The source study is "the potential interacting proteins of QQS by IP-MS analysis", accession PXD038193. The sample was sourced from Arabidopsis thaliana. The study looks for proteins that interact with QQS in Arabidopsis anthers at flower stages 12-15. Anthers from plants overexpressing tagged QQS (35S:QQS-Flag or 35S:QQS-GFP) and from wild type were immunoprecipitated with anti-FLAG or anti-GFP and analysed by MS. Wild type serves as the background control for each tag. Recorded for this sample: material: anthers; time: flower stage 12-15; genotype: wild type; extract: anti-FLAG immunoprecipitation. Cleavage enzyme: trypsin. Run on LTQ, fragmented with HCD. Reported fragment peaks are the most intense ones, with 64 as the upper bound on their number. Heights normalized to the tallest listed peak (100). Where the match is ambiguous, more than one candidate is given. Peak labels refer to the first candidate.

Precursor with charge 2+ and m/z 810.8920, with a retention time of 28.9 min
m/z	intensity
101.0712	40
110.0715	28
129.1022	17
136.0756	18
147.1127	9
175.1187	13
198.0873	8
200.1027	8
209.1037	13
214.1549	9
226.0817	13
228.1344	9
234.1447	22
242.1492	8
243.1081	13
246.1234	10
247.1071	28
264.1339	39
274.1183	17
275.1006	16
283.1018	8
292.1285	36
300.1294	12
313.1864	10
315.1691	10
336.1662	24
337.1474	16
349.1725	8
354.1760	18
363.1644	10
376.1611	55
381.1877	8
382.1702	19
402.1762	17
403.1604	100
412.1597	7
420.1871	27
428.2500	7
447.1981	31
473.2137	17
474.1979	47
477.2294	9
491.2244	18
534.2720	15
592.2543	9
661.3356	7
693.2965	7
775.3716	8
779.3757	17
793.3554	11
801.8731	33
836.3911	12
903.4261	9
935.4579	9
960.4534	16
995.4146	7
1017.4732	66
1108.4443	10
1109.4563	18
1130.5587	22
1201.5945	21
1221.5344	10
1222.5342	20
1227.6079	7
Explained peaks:
376.1611 → y3+
447.1981 → y4+
903.4261 → y9+
1017.4732 → y11+
1130.5587 → y12+
1201.5945 → y13+
292.1285 → b2+
420.1871 → b3+
491.2244 → b4+
661.3356 → b6+
775.3716 → b8+
960.4534 → b10+
274.1183 → b2-H2O+
275.1006 → b2-NH3+
402.1762 → b3-H2O+
403.1604 → b3-NH3+
473.2137 → b4-H2O+
474.1979 → b4-NH3+
1227.6079 → b13-H2O+
101.0712 → a1+
264.1339 → a2+
200.1027 → QA internal
209.1037 → AH internal
228.1344 → LGG internal
242.1492 → ALG internal
243.1081 → GAN internal
300.1294 → GGAN internal
313.1864 → QAL internal
363.1644 → YQA internal
110.0715 → imm H
136.0756 → imm Y
Interpretation: QYQALGGGANTIAHGY
Confidence in the match: 99%
PTMs: none
Elemental formula: C71H105N21O23
Precursor error: +0.1 ppm
Intensity explained: 63%
Bond coverage: 10 of 15
Cleavage: one end was not made by the enzyme